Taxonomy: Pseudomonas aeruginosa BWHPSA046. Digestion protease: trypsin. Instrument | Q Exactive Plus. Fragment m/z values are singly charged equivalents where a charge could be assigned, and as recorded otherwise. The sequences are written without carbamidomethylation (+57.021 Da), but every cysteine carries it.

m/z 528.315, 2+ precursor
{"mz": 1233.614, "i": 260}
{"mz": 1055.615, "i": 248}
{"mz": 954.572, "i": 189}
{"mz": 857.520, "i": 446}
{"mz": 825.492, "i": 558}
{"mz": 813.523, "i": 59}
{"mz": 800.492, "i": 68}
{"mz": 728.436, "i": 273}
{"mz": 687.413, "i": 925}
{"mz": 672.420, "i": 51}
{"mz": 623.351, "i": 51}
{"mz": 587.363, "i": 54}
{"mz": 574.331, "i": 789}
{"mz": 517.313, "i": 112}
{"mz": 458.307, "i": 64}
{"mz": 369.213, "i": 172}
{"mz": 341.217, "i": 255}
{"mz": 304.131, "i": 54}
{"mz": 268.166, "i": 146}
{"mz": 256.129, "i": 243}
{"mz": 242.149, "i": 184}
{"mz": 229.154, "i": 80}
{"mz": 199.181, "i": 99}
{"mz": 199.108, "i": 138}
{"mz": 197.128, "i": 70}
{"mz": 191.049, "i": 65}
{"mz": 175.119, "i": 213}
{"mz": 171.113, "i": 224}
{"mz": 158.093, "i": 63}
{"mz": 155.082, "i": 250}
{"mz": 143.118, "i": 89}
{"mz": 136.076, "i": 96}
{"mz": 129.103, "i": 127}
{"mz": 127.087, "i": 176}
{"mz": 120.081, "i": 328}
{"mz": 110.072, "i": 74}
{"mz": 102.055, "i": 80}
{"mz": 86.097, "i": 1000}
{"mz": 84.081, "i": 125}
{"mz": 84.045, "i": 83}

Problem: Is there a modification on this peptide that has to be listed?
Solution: None to report.

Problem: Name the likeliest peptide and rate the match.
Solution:
#1 TPGIIGAITGR [99%]

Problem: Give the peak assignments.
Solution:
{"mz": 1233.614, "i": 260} [?]
{"mz": 1055.615, "i": 248} [prec]
{"mz": 954.572, "i": 189} [y10]
{"mz": 857.520, "i": 446} [y9]
{"mz": 825.492, "i": 558} [?]
{"mz": 813.523, "i": 59} [?]
{"mz": 800.492, "i": 68} [y8]
{"mz": 728.436, "i": 273} [?]
{"mz": 687.413, "i": 925} [y7]
{"mz": 672.420, "i": 51} [?]
{"mz": 623.351, "i": 51} [?]
{"mz": 587.363, "i": 54} [?]
{"mz": 574.331, "i": 789} [y6]
{"mz": 517.313, "i": 112} [y5]
{"mz": 458.307, "i": 64} [?]
{"mz": 369.213, "i": 172} [b4]
{"mz": 341.217, "i": 255} [a4]
{"mz": 304.131, "i": 54} [?]
{"mz": 268.166, "i": 146} [int(PGI)]
{"mz": 256.129, "i": 243} [b3]
{"mz": 242.149, "i": 184} [int(IGA)]
{"mz": 229.154, "i": 80} [?]
{"mz": 199.181, "i": 99} [?]
{"mz": 199.108, "i": 138} [b2]
{"mz": 197.128, "i": 70} [?]
{"mz": 191.049, "i": 65} [?]
{"mz": 175.119, "i": 213} [y1]
{"mz": 171.113, "i": 224} [a2]
{"mz": 158.093, "i": 63} [y1-NH3]
{"mz": 155.082, "i": 250} [int(PG)]
{"mz": 143.118, "i": 89} [?]
{"mz": 136.076, "i": 96} [?]
{"mz": 129.103, "i": 127} [?]
{"mz": 127.087, "i": 176} [int(PG-CO)]
{"mz": 120.081, "i": 328} [?]
{"mz": 110.072, "i": 74} [?]
{"mz": 102.055, "i": 80} [?]
{"mz": 86.097, "i": 1000} [Imm-L/I]
{"mz": 84.081, "i": 125} [?]
{"mz": 84.045, "i": 83} [?]

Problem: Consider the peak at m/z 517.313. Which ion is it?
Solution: mz=517.313; ion=y5; description=the last 5 residues (AITGR), charge 1+

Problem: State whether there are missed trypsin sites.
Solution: No missed sites.

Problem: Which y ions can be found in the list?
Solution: y1, y5, y6, y7, y8, y9 and y10.

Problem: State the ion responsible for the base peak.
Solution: The ion Imm-L/I gives the peak at m/z 86.097; it corresponds to the immonium ion of leucine or isoleucine.